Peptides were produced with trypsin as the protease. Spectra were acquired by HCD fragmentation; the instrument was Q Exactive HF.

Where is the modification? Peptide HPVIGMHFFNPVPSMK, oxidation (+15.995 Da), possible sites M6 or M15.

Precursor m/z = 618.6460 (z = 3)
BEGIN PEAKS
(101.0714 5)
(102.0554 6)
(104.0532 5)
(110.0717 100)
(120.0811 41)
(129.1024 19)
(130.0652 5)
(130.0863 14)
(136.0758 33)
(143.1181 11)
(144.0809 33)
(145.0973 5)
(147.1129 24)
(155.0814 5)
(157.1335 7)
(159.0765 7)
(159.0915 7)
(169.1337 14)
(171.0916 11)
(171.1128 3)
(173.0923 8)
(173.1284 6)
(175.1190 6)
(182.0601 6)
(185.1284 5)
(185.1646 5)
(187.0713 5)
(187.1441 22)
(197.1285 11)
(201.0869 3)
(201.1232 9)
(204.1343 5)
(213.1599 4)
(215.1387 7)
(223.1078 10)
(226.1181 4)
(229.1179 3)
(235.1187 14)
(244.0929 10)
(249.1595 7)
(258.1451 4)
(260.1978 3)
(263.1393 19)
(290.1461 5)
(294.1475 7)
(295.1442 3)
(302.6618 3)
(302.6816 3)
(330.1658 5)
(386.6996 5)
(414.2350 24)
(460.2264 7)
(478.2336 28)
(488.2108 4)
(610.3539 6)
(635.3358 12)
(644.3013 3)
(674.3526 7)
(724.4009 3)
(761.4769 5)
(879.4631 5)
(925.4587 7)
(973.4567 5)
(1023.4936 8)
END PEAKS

The site turns out to be M15: HPVIGMHFFNPVPSM(+15.99)K. The site that agrees with y2 at 294.1475, y4 at 478.2336 and b6 at 635.3358 is M15 and not M6.

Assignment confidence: confident
Labelled peaks: y1 (147.1129); y2 (294.1475); y4 (478.2336); y6 (674.3526); b2 (235.1187); b6 (635.3358); b7++ (386.6996); y1-H2O (129.1024); y1-NH3 (130.0863); y4-CH4SO (414.2350); y6-CH4SO (610.3539); y7-CH4SO (724.4009); immonium M (104.0532); immonium H (110.0717); immonium F (120.0811)